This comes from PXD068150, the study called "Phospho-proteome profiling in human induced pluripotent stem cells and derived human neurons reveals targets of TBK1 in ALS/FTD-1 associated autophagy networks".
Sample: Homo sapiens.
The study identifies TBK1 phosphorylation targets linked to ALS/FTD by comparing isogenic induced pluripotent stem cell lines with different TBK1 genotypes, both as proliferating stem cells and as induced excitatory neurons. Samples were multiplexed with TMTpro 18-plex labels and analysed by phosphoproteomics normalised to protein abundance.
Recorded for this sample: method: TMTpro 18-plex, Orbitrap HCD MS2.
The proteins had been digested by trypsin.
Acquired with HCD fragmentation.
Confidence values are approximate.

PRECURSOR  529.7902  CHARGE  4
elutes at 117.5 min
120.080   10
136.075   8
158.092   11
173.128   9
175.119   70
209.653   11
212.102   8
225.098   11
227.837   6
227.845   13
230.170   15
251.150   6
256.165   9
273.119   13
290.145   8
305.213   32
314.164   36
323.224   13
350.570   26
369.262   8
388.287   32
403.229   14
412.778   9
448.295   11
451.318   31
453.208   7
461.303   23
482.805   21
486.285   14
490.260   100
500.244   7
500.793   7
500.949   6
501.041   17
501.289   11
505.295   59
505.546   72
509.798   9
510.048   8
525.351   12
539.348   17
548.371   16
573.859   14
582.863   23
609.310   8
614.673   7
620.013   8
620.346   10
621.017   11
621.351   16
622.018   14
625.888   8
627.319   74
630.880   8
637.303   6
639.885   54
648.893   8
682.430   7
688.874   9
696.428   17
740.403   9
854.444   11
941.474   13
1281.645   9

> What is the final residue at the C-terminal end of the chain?
The residue is arginine (R).

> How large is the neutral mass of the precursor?
2115.132 Da, where the mass equals 4 times (m/z − 1.00728).

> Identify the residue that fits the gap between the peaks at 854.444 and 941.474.
The interval measures 87.030 and matches serine (S), residue mass 87.032.

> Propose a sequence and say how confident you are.
[+304.2071]-K[+304.2071]SAS[+79.9663]LSNLHSLDR, confident

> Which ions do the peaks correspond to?
y_4	490.260
y_5	627.319
p-H3PO4 4+ M+1	505.546
y_1	175.119
p-H3PO4 4+	505.295
b_7-H3PO4 2+	639.885
y_5 2+	314.164
whole tag	305.213
b_6-H3PO4 2+	582.863
b_4-H3PO4 2+	482.805
b_5-H3PO4 2+	539.348
b_8-H3PO4 2+	696.428
y_3	403.229
y_8	941.474
y_2-NH3	273.119
y_1-NH3	158.092
HS internal	225.098
b_3 2+	448.295
y_7	854.444
y_6	740.403
y_12-H3PO4	1281.645
b_2 2+	412.778
b_7 2+	688.874
y_5-H2O	609.310
y_2	290.145
b_1 2+	369.262
HSLD internal	453.208
LH internal	251.150

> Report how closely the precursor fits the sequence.
Theory gives m/z 529.7906; the error is then -0.8 ppm.

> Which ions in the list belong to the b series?
b1, b2, b3 and b7.